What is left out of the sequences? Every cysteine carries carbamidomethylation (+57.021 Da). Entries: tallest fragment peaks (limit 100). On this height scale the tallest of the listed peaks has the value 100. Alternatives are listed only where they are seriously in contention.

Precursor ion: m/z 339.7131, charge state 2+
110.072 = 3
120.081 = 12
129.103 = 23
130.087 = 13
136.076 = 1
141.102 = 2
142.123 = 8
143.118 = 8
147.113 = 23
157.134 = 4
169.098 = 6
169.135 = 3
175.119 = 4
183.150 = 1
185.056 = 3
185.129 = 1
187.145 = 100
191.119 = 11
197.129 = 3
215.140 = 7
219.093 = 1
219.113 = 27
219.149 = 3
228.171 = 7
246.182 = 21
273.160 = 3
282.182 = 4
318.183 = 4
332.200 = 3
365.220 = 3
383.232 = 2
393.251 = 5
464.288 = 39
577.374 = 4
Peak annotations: 187.15 (a2); 464.29 (y4); 219.11 (int(AF)); 129.10 (y1-H2O); 147.11 (y1); 246.18 (y2); 130.09 (y1-NH3); 120.08 (F immonium); 191.12 (int(AF-CO)); 215.14 (b2); 228.17 (y2-H2O); 393.25 (y3); 577.37 (y5); 157.13 (int(IA-CO)); 318.18 (int(AFV)); 332.20 (int(IAF)); 197.13 (b2-H2O); 185.13 (int(IA))
Peptide call: TIAFVK
P(correct): 99%
Elemental formula: C33H55N7O8; Calculated monoisotopic mass: 677.4112 Da; Error: +0.6 ppm; Matched intensity: 85%; Residues whose order the peaks leave open: none

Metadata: Organism: Homo sapiens. For these spectra the fragmentation method was HCD.